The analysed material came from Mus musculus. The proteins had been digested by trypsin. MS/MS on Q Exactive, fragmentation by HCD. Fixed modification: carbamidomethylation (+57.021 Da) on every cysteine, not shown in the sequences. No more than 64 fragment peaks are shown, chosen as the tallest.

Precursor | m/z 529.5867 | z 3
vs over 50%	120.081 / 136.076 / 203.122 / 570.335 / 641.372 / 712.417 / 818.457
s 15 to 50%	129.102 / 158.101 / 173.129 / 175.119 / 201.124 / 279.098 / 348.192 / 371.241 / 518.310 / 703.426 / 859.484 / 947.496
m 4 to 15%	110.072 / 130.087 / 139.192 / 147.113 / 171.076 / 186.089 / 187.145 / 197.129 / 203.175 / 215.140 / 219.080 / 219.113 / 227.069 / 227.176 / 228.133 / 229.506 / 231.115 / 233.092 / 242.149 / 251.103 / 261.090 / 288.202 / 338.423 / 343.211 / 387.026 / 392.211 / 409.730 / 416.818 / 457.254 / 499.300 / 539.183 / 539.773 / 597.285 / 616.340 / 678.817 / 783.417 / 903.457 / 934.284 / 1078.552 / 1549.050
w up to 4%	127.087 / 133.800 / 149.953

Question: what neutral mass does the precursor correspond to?
1585.738 Da, the result of (m/z minus 1.00728) times 3.

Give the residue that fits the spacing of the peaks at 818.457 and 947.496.
The difference is 129.039, which corresponds to glutamate (E), residue mass 129.043.

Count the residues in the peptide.
13 residues.

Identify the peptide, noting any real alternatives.
MVYDMEN(deam)GKFPVR (high, 99%)

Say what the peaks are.
175.119 y1 | 371.241 y3 | 518.310 y4 | 703.426 y6 | 818.457 y7 | 409.730 y7++ | 947.496 y8 | 539.773 y9++ | 597.285 y10++ | 678.817 y11++ | 231.115 b2 | 203.122 a2 | 197.129 PV internal | 251.103 YD-CO internal | 261.090 ME internal | 279.098 YD internal | 539.183 YDME internal | 120.081 imm. F | 136.076 imm. Y